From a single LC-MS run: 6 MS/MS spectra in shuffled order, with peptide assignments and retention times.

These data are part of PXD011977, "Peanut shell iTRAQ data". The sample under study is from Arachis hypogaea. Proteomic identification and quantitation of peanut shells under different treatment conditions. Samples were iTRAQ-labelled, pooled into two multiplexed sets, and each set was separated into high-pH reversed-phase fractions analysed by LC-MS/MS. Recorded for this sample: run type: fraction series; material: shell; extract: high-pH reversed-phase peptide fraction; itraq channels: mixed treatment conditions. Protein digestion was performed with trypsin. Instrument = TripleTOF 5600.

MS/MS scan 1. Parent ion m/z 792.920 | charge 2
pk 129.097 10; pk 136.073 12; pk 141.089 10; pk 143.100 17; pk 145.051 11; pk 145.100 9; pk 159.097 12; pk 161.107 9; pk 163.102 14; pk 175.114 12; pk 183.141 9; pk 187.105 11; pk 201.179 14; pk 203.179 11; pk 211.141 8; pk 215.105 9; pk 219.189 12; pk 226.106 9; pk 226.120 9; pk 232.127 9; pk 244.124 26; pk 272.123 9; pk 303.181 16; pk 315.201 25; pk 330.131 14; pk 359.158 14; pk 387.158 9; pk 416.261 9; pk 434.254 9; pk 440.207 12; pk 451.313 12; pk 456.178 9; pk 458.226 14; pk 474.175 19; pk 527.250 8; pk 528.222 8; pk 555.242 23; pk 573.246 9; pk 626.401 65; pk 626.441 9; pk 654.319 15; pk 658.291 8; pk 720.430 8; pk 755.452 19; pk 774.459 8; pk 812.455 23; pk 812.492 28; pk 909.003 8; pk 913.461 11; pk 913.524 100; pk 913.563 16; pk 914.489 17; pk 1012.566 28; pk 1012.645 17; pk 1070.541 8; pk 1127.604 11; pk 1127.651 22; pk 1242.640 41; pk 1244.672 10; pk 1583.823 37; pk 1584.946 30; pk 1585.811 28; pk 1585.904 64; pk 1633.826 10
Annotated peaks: 303.181 = y2 +QR, 416.261 = y3 +I, 626.401 = y5 +PL, 755.452 = y6 +E, 812.455 = y7 +G, 913.524 = y8 +T, 1012.566 = y9 +V, 1127.604 = y10 +D, 1242.640 = y11 +D, 187.105 = b2 +VS, 458.226 = b5 +GVD, 573.246 = b6 +D, 226.120 = b3-H2O, 440.207 = b5-H2O, 555.242 = b6-H2O, 654.319 = b7-H2O, 272.123 = internal GVD, 330.131 = internal VDD, 359.158 = internal SGVD
Assignment: VSGVDDVTGEPLIQR, high, 99%
Elution time: 18.0 minutes

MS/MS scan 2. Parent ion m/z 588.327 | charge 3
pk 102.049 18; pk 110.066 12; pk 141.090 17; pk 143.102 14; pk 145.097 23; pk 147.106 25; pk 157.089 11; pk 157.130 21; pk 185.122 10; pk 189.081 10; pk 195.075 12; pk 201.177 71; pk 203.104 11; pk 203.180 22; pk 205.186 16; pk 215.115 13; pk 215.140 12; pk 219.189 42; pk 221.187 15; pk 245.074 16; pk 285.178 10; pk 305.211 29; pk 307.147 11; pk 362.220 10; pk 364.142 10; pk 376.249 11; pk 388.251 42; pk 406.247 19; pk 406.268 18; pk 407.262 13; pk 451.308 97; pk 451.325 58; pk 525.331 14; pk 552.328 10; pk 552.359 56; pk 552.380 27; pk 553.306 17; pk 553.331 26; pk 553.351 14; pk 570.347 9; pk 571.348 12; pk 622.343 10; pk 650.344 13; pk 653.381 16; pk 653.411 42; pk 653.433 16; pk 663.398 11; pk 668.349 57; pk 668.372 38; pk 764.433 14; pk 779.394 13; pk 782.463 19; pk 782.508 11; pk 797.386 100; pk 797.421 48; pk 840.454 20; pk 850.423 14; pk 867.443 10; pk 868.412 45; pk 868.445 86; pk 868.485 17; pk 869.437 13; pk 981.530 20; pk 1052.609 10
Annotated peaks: 451.325 = y1 +K[iTRAQ8plex], 552.359 = y2 +T, 653.411 = y3 +T, 782.463 = y4 +E, 406.268 = b1 +[iTRAQ8plex]-T, 553.331 = b2 +F, 668.349 = b3 +N[Deamidated], 797.386 = b4 +E, 868.445 = b5 +A, 981.530 = b6 +L, 764.433 = y4-H2O, 650.344 = b3-H2O, 779.394 = b4-H2O, 850.423 = b5-H2O, 525.331 = a2
Assignment: [iTRAQ8plex]-TFN[Deamidated]EALETTK[iTRAQ8plex], high, 99%
Elution time: 14.9 minutes

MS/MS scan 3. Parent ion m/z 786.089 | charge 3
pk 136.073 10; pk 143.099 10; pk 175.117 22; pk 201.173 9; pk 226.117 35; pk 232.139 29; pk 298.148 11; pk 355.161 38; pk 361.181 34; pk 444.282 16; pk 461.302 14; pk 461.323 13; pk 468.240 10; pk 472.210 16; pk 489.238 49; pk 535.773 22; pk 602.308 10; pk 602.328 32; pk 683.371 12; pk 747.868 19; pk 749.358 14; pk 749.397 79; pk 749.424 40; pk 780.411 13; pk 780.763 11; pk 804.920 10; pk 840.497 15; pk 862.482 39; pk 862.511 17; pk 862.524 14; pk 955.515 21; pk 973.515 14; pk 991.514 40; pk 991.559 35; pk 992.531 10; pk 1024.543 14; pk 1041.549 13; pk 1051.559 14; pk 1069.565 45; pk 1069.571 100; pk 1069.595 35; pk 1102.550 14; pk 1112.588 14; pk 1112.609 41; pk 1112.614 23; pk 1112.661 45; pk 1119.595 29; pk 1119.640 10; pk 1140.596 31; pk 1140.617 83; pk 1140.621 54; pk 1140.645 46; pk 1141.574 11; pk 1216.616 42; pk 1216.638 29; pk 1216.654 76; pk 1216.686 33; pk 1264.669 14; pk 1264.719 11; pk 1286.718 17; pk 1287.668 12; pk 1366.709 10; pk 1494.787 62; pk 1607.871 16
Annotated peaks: 175.117 = y1 +R, 232.139 = y2 +G, 361.181 = y3 +Q[Deamidated], 489.238 = y4 +Q, 602.328 = y5 +I, 749.397 = y6 +F, 862.482 = y7 +I, 991.514 = y8 +E, 1119.595 = y9 +Q, 1216.638 = y10 +P, 1287.668 = y11 +A, 461.323 = b1 +[iTRAQ8plex]-R, 955.515 = b5, 1069.571 = b6 +N, 1140.617 = b7 +A, 683.371 = b9++ +PQ, 1494.787 = b10 +E, 1607.871 = b11 +I, 472.210 = y4-NH3, 973.515 = y8-H2O, 1102.550 = y9-NH3, 1051.559 = b6-H2O, 1112.614 = a7, 780.411 = parent-NH3+++, 355.161 = internal PQE, 136.073 = Imm-Y
Assignment: [iTRAQ8plex]-RPFYSNAPQEIFIQQ[Deamidated]GR, fairly high, 95%
Elution time: 26.9 minutes

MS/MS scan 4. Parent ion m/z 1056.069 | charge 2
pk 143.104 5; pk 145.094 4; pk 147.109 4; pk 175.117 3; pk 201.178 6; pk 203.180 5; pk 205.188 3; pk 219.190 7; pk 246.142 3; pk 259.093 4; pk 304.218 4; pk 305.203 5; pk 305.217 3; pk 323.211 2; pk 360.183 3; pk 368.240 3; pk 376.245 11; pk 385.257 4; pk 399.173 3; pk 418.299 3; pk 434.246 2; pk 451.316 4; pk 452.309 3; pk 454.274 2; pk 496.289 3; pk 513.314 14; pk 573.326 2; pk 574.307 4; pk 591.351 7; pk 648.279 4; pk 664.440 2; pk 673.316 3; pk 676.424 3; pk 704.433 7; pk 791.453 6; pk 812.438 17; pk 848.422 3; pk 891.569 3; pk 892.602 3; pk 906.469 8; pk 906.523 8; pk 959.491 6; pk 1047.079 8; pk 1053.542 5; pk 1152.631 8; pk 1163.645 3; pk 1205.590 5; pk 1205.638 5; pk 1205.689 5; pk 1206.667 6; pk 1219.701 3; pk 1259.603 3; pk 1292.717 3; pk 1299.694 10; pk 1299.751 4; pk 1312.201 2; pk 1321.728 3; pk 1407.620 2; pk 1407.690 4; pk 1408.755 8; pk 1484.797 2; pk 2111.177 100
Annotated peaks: 175.117 = y1 +R, 385.257 = y3 +PL, 513.314 = y4 +Q, 812.438 = y7 +PSN[Deamidated], 959.491 = y8 +F, 1205.638 = y10 +FV, 1407.690 = y12 +SD, 376.245 = b1 +[iTRAQ8plex]-A, 591.351 = b3 +TN, 704.433 = b4 +I, 791.453 = b5 +S, 906.469 = b6 +D, 1053.542 = b7 +F, 1152.631 = b8 +V, 1299.694 = b9 +F, 496.289 = y4-NH3, 573.326 = b3-H2O, 574.307 = b3-NH3
Assignment: [iTRAQ8plex]-ATNISDFVFPSN[Deamidated]QPLR, high, 98%
Elution time: 40.3 minutes

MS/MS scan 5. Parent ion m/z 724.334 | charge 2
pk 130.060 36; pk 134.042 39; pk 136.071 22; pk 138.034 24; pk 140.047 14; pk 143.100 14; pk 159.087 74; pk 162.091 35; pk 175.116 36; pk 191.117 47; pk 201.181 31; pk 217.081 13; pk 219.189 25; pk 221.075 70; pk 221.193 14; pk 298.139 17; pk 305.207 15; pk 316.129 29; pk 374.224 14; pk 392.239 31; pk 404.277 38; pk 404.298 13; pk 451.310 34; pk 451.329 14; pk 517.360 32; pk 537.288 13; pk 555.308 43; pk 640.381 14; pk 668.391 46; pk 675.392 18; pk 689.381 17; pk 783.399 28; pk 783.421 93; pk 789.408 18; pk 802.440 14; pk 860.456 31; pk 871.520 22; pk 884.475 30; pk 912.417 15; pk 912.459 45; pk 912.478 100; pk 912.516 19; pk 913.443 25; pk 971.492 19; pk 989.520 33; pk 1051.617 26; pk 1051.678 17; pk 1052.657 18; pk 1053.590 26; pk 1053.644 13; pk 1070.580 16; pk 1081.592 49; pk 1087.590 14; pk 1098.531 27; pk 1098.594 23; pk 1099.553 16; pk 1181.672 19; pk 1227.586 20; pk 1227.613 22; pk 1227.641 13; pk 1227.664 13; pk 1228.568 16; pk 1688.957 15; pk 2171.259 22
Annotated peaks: 221.075 = y2 +SD, 392.239 = b1 +[iTRAQ8plex]-S, 555.308 = b2 +Y, 668.391 = b3 +L, 783.421 = b4 +D, 912.459 = b5 +E, 1098.531 = b6 +W, 1227.586 = b7 +E, 537.288 = b2-H2O
Assignment: [iTRAQ8plex]-SYLDEWESD, high, 99%
Elution time: 31.5 minutes

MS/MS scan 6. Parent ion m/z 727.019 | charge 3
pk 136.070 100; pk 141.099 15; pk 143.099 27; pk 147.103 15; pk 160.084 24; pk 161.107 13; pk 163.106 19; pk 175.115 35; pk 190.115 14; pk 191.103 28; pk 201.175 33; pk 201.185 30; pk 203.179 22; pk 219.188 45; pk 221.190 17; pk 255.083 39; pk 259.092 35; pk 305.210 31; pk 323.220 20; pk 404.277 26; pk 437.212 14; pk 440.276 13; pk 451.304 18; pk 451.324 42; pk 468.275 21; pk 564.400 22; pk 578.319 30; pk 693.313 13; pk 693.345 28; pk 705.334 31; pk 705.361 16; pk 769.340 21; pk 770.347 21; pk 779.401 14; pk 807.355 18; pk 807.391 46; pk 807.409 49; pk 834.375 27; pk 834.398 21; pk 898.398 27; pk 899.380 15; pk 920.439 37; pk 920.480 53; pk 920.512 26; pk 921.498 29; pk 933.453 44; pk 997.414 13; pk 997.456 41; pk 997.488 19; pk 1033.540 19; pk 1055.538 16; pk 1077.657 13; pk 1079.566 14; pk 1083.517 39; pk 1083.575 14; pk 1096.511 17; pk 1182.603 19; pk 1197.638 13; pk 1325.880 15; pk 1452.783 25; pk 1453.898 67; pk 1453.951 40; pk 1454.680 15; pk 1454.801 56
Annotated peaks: 437.212 = y3 +FDR, 769.340 = y6 +GM[Oxidation]Q, 898.398 = y7 +E, 997.456 = y8 +V, 1096.511 = y9 +V, 578.319 = b3 +[iTRAQ8plex]-SAD, 693.345 = b4 +N[Deamidated], 807.391 = b5 +N, 920.480 = b6 +L, 1083.517 = b7 +Y, 1182.603 = b8 +V, 933.453 = y8-CH4SO
Assignment: [iTRAQ8plex]-SADN[Deamidated]NLYVVEGM[Oxidation]QFDR, fairly high, 95%
Elution time: 23.7 minutes